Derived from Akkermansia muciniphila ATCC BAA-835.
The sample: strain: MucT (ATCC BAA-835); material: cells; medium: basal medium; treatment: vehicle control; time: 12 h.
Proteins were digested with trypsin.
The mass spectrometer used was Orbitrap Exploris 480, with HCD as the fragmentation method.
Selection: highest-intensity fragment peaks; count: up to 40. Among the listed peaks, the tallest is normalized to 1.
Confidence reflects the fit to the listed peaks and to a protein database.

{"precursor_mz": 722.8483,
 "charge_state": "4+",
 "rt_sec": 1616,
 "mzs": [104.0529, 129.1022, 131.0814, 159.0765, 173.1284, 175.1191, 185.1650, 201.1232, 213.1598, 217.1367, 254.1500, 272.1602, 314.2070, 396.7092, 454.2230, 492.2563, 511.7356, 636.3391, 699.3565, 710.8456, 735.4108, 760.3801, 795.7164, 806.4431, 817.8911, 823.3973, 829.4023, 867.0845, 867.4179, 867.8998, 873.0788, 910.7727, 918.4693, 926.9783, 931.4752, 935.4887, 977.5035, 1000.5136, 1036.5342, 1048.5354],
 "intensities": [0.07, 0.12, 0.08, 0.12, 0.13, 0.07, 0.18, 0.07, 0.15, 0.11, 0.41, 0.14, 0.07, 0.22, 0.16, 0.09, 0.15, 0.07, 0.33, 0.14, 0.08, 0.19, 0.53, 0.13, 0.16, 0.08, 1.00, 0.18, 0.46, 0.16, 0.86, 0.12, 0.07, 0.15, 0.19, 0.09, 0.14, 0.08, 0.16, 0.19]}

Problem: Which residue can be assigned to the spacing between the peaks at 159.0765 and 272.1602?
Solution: The peaks are 113.0837 apart, matching leucine or isoleucine (L/I) with residue mass 113.0841.

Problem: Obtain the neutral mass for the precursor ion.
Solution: Multiplying (m/z − 1.00728) by 4 gives a neutral mass of 2887.364 Da.

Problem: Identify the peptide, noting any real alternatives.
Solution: ASIMTGCEPHKVDVGLLDDDSGRPGYR
Probability correct: 99%
Next best: nothing close

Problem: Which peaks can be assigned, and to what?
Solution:
- 175.12: y1
- 492.26: y4
- 396.71: y7++
- 454.22: y8++
- 511.74: y9++
- 710.85: y13++
- 760.38: y14++
- 817.89: y15++
- 931.48: y17++
- 1048.54: y19++
- 699.36: y19+++
- 795.72: y22+++
- 829.40: y23+++
- 873.08: y24+++
- 910.77: y25+++
- 159.08: b2
- 272.16: b3
- 254.15: b3-H2O
- 131.08: a2
- 173.13: int SI-CO
- 201.12: int SI
- 104.05: imm(M)

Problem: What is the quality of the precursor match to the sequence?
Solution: Computed m/z 722.8471, giving +1.7 ppm error.

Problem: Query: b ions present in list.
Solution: b2 and b3.

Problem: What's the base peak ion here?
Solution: At m/z 829.4023: y23+++, corresponding to the last 23 residues (TGCEPHKVDVGLLDDDSGRPGYR), charge 3+.